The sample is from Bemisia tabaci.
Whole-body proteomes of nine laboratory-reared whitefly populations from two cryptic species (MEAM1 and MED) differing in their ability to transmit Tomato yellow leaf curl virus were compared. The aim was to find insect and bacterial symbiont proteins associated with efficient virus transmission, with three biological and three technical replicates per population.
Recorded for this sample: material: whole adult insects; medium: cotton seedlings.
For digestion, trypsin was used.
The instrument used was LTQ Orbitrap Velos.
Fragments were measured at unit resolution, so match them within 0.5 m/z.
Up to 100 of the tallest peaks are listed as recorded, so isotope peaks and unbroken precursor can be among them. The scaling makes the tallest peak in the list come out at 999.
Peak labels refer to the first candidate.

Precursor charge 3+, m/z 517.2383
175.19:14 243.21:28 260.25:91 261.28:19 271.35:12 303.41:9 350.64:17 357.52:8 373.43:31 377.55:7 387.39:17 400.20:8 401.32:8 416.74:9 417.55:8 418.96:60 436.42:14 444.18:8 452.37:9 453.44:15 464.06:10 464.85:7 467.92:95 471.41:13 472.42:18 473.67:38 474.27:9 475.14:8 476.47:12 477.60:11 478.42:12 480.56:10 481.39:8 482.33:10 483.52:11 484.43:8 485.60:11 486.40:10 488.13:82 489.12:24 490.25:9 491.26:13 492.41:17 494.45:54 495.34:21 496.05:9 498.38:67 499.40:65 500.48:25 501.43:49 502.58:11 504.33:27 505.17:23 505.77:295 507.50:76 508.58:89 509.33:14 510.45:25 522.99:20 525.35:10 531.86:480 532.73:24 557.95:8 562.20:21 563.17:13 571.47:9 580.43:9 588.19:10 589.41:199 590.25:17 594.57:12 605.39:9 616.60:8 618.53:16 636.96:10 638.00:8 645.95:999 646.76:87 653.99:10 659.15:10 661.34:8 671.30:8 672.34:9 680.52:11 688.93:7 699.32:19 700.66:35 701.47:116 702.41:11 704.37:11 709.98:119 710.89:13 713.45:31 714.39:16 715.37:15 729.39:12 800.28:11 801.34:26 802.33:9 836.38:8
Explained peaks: y5 = 562.20; y7^2+ +HH = 418.96; y9^2+ +PE = 531.86; y10^2+ +D = 589.41; y11^2+ +L = 645.95; y12^2+ +Q = 709.98; b2 +MQ = 260.25; b3 +L = 373.43; b4 +D = 488.13; y9-18^2+ = 522.99; y12-18^3+ = 467.92; b2-17 = 243.21; b4 13C = 489.12
Best match: MQLDPEHHANAMR
Probability: 99%
Mods: none
Monoisotopic mass: 1548.6926 Da
Precursor mass error: +0.3 ppm
Share of listed intensity explained: 54%
Cleavages seen: 6 of 12
From protein: K Homology domain-containing protein (BEMITA_LOCUS4424, A0A9P0CEC2)
Taxon: Bemisia tabaci
Order not fixed by the main ion series: P5-E6, A9-R13